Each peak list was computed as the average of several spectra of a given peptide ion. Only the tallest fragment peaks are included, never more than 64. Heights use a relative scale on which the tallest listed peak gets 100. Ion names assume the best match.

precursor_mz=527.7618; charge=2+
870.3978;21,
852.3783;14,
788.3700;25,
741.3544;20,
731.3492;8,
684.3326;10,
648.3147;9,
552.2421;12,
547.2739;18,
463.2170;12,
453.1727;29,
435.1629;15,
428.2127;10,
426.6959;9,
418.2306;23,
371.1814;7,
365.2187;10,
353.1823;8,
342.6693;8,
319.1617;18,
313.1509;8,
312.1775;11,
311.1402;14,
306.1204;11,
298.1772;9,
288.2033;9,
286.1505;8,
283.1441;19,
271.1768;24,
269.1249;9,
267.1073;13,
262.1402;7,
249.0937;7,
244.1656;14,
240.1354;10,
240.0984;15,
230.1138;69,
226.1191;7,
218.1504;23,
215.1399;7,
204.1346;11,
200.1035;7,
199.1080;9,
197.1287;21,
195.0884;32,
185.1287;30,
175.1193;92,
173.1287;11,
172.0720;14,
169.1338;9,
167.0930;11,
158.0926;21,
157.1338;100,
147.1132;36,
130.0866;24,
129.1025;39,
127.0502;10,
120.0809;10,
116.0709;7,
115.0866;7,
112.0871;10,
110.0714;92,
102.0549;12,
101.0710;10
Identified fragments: 147.1132: y1 +K, 262.1402: y2 +D, 319.1617: y3 +G, 418.2306: y4 +V, 547.2739: y5 +E, 684.3326: y6 +H, 342.6693: y6(2+), 741.3544: y7 +G, 870.3978: y8 +E, 185.1287: b2 +AL, 129.1025: y1-18, 130.0866: y1-17, 852.3783: y8-18, 426.6959: y8-18(2+), 353.1823: b4-18, 157.1338: a2, 453.1727: int EGHE, 102.0549: imm. E, 110.0714: imm. H
Best match: ALEGHEVGDK
Match probability: 99%
Explained intensity: 43%
Bonds covered: 8 of 9
Source protein: FKBP-type peptidyl-prolyl cis-trans isomerase SlyD (slyD, P0A9K9)
Residues: 48-57
Species: Escherichia coli

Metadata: The sample material stems from Escherichia coli. Fragmentation by HCD.